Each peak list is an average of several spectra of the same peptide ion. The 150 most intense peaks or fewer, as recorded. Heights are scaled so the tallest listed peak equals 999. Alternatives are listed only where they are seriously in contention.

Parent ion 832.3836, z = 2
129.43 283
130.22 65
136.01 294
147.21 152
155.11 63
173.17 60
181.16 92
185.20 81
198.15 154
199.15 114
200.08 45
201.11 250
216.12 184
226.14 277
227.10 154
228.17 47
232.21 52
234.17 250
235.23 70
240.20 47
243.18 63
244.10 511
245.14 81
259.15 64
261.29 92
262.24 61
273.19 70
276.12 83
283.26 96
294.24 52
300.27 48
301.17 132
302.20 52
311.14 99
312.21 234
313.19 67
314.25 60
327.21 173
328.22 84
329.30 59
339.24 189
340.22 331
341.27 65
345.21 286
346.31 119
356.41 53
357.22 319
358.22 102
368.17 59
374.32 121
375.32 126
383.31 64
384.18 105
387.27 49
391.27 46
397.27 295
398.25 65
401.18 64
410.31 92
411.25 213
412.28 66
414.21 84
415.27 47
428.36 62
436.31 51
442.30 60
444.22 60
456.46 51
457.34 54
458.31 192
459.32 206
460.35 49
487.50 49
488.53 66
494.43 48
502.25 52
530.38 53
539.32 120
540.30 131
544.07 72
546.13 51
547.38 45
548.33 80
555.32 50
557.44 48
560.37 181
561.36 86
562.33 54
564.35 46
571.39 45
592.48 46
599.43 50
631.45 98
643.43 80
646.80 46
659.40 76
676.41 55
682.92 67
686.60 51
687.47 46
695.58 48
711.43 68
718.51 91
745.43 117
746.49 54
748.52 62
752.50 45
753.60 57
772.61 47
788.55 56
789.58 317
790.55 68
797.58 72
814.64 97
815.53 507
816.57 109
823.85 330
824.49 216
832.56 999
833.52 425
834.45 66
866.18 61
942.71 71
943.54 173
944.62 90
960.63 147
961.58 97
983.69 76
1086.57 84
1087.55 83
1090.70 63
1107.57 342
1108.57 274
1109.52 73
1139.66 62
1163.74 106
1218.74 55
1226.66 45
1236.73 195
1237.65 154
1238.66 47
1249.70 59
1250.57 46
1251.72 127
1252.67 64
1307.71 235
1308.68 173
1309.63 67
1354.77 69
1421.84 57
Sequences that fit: {"QDIAEFQSNAYYSK": 0.99}
Formula: C74H106N18O26; Calculated mass: 1662.7526 Da; Bonds covered: 11 of 13; Residues the ladder does not order: Q1-D2, Q7-S8
Peak annotations:
136.01 → imm. Y
147.21 → y1
216.12 → a2
226.14 → b2-18
234.17 → y2
244.10 → b2
339.24 → b3-18
340.22 → b3-17
357.22 → b3
358.22 → b3 isotope
397.27 → y3
398.25 → y3 isotope
410.31 → b4-18
411.25 → b4-17
412.28 → b4-17 isotope
428.36 → b4
539.32 → b5-18
540.30 → b5-17
557.44 → b5
560.37 → y4
561.36 → y4 isotope
631.45 → y5
676.41 → a6
745.43 → y6
746.49 → y6 isotope
960.63 → y8
961.58 → y8 isotope
1086.57 → b10-18
1107.57 → y9
1108.57 → y9 isotope
1236.73 → y10
1237.65 → y10 isotope
1307.71 → y11
1308.68 → y11 isotope

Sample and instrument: Sample source (organism): Zea mays. Fragmented by HCD. Fragment m/z values are accurate only to about 0.5.